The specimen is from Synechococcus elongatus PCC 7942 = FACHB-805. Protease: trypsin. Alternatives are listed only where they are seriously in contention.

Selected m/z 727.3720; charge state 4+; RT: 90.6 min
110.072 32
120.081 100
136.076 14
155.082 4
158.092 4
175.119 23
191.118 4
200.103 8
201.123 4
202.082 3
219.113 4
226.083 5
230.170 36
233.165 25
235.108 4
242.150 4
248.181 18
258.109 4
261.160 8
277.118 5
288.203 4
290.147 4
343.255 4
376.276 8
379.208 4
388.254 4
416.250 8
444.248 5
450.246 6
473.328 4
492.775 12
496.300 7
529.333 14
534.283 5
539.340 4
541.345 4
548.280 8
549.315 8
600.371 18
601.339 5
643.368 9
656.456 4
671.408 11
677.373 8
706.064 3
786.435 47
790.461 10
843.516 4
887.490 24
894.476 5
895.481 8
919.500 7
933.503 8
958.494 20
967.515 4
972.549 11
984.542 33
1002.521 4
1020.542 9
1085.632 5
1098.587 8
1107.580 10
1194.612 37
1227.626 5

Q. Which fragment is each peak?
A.
120.081,immonium F
786.435,b5
230.170,tag ion
984.542,y8
110.072,immonium H
887.490,y7
175.119,y1
600.371,b3
529.333,b2
492.775,y8²⁺
671.408,b4
643.368,y5
1020.542,b7
416.250,b1
933.503,b6
200.103,QA internal
1098.587,y9
496.300,y4
444.248,y7²⁺
1227.626,y10
277.118,FE internal
158.092,y1-NH3
1002.521,b7-H2O
288.203,y2
191.118,AF-CO internal
258.109,AAD internal
967.515,y8-NH3
388.254,a1
235.108,FS internal
219.113,AF internal
202.082,SN internal

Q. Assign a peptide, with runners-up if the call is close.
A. (+229.16)-WLAADFSNQAQAFENPPFFAHIR
Conf.: 99%

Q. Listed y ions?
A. y1, y2, y4, y5, y7, y8, y9 and y10.